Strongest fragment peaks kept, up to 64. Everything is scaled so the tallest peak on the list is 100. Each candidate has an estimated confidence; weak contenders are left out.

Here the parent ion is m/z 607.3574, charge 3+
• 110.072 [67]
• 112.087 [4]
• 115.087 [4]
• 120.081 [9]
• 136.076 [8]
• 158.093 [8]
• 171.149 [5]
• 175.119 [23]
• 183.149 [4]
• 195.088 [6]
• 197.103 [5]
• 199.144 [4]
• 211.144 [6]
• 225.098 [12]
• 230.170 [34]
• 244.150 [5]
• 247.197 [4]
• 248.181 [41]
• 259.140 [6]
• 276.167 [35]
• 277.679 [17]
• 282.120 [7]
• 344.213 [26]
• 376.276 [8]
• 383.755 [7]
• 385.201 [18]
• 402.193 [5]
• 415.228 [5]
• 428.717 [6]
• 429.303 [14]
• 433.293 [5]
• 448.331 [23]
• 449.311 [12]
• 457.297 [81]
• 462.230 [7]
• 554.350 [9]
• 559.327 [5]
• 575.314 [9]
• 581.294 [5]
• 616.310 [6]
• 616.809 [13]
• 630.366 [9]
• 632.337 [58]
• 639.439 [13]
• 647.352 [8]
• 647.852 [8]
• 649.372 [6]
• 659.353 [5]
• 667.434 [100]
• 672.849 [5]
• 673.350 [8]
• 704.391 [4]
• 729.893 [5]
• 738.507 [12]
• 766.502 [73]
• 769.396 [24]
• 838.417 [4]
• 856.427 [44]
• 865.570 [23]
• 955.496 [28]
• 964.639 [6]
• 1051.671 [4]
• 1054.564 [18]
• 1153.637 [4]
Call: (+229.16)-NLPLVVVSHGLGETR
Confidence: almost certain, 99%
Mods: a TMT 6/10/11-plex tag on the N-terminus | Explained intensity: 77% | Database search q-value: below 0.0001 | Protein match: DUF1400 domain-containing protein (Synpcc7942_0391, Q31R96) | Position in protein: 235-249 | Protein's organism: Synechococcus elongatus
Annotation: 175.119 y1 +R; 276.167 y2 +T; 462.230 y4 +GE; 575.314 y5 +L; 632.337 y6 +G; 769.396 y7 +H; 385.201 y7^2+; 856.427 y8 +S; 428.717 y8^2+; 955.496 y9 +V; 1054.564 y10 +V; 1153.637 y11 +V; 344.213 b1 +(+229.16)-N; 457.297 b2 +L; 554.350 b3 +P; 667.434 b4 +L; 766.502 b5 +V; 865.570 b6 +V; 964.639 b7 +V; 1051.671 b8 +S; 158.093 y1-17; 259.140 y2-17; 838.417 y8-18; 429.303 a2; 639.439 a4; 738.507 a5; 171.149 internal VV-28; 183.149 internal LP-28; 195.088 internal HG; 197.103 internal SH-28; 199.144 internal VV; 211.144 internal LP; 225.098 internal SH; 282.120 internal SHG; 110.072 Imm-H; 112.087 Imm-R-17; 230.170 whole tag

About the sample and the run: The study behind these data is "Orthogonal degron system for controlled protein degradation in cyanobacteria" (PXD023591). This one is from Synechococcus elongatus PCC 7942 = FACHB-805. The study installs and optimizes an orthogonal degron system for inducible, controlled protein degradation in the cyanobacterium Synechococcus elongatus PCC 7942. Proteome-wide effects were assessed by TMT-labelled quantitative proteomics comparing uninduced cultures with cultures induced for 2 h and 4 h, three replicates each, all multiplexed in one run. Experimental condition: strain: PCC 7942; method: TMT labelling, nanoLC-MS/MS Q Exactive HF-X, HCD DDA; mixed conditions: uninduced, 2 h induced, 4 h induced degron system (3 replicates each). The sample was digested using trypsin.